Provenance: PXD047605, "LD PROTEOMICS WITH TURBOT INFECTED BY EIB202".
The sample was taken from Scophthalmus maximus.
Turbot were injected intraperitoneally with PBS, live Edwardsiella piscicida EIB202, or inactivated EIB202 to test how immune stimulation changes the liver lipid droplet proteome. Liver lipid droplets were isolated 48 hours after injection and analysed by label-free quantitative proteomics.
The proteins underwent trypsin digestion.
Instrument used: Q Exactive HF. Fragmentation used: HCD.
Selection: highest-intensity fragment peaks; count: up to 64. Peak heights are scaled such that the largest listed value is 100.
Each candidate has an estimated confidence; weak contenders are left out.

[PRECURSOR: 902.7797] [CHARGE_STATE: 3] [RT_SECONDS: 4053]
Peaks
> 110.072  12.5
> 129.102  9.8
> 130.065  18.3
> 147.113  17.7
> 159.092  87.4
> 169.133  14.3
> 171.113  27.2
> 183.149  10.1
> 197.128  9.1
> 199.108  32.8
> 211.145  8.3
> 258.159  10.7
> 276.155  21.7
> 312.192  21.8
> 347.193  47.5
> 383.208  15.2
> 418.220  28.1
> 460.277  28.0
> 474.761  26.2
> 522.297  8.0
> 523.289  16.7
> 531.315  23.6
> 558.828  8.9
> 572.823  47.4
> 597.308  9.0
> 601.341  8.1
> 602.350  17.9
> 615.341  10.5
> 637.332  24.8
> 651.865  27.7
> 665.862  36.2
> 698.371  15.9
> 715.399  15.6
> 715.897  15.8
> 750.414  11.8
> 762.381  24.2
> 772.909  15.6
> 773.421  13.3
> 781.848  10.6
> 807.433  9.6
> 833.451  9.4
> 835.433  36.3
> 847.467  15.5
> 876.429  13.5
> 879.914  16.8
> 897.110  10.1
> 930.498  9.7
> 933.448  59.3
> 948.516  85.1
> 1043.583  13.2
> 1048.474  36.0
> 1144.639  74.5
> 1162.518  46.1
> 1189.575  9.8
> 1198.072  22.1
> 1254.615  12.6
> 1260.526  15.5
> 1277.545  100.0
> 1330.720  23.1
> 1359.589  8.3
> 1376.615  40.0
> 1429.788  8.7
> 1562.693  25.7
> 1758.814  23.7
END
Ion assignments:
110.072	H immonium
129.102	y1-H2O
147.113	y1
159.092	W immonium
169.133	internal PV-CO
171.113	a2
183.149	internal PI-CO
197.128	internal PV
199.108	b2
211.145	internal PI
276.155	y2
312.192	b3
347.193	y3
383.208	internal PVW
418.220	b8++
460.277	y4
474.761	b9++
523.289	b10++
531.315	y5
572.823	b11++
597.308	internal PVWVD
602.350	y6
665.862	b12++
698.371	b7
715.399	b13++
715.897	b13++ 13C
762.381	y7
772.909	b14++
781.848	y14++
807.433	a8
835.433	b8
876.429	y8
879.914	y16++
897.110	parent-NH3+++
930.498	b9-H2O
933.448	y9
948.516	b9
1048.474	y10
1144.639	b11
1162.518	y11
1198.072	y22++
1254.615	y23++
1260.526	y12-NH3
1277.545	y12
1330.720	b12
1359.589	y13-NH3
1376.615	y13
1429.788	b13
1562.693	y14
1758.814	y16
Ranking:
1. TPISDALHLPVWVDNDGNC(cam)AALAEK (prob. 99%)
Modified residues: carbamidomethylation on C19
Formula: C118H184N32O39S
Theoretical neutral mass: 2705.3119 Da
Intensity explained: 88%
Backbone bonds with an ion: 20 of 24
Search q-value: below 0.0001
Neutral mass: 2705.317 Da